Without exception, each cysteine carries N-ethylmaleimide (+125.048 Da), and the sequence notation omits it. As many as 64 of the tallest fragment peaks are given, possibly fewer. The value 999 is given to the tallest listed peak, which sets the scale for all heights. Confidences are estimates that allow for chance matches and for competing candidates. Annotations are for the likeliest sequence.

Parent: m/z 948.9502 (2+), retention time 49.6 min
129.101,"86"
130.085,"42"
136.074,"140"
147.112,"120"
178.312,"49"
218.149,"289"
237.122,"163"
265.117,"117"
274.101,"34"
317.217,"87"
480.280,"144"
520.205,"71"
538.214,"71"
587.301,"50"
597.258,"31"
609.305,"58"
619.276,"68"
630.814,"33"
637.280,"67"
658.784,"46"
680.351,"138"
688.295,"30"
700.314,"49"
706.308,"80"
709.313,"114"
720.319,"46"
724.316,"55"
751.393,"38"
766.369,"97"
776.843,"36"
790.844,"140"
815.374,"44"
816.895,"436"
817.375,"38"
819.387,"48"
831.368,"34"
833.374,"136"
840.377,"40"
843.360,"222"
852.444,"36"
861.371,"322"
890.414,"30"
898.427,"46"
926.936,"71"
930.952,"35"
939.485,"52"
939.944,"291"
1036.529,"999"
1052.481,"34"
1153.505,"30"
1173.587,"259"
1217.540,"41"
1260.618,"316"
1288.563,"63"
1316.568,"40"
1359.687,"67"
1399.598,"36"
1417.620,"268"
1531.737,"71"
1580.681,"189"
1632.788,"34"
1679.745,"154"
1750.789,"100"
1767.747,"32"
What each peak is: {"y(1)-H2O": 129.10, "y(1)-NH3": 130.09, "imm. Y": 136.07, "y(1)": 147.11, "y(2)": 218.15, "a(2)": 237.12, "b(2)": 265.12, "internal-TGD": 274.10, "y(3)": 317.22, "y(4)": 480.28, "b(5)-H2O": 520.21, "b(5)": 538.21, "y(11)++": 587.30, "b(6)-H2O": 619.28, "y(12)++": 630.81, "b(6)": 637.28, "b(14)-H2O++": 700.31, "b(7)-H2O": 706.31, "b(14)++": 709.31, "b(7)": 724.32, "y(7)": 751.39, "y(15)++": 766.37, "b(15)++": 790.84, "y(16)++": 816.90, "b(16)-H2O++": 831.37, "a(8)": 833.37, "b(16)++": 840.38, "b(8)-H2O": 843.36, "y(8)": 852.44, "b(8)": 861.37, "y(17)++": 898.43, "prec-H2O++": 939.94, "y(10)": 1036.53, "y(11)": 1173.59, "b(12)": 1217.54, "y(12)": 1260.62, "y(13)": 1359.69, "b(14)-H2O": 1399.60, "b(14)": 1417.62, "y(15)": 1531.74, "b(15)": 1580.68, "y(16)": 1632.79, "b(16)": 1679.75, "b(17)": 1750.79}
Peptide call: TYTGDVSHPSTAAEYVAK (99%)
Modified residues: none
Precursor mass error: -2.3 ppm
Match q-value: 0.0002
Precursor neutral mass: 1895.886 Da

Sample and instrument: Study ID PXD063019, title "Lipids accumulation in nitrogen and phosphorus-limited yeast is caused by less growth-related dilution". The study covers Yarrowia lipolytica and Rhodotorula toruloides. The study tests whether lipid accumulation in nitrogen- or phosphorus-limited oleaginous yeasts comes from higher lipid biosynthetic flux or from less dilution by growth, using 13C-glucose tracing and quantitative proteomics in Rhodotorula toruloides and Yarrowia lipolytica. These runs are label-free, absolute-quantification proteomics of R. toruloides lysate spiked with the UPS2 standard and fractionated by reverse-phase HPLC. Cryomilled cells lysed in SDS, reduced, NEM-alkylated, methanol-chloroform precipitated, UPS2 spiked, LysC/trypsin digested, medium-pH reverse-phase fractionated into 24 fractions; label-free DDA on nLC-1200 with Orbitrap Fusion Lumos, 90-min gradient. Recorded for this sample: strain: IFO0880; material: cells; method: label-free data-dependent acquisition, Orbitrap Fusion Lumos. The proteins underwent trypsin digestion. How were the ions fragmented? By HCD.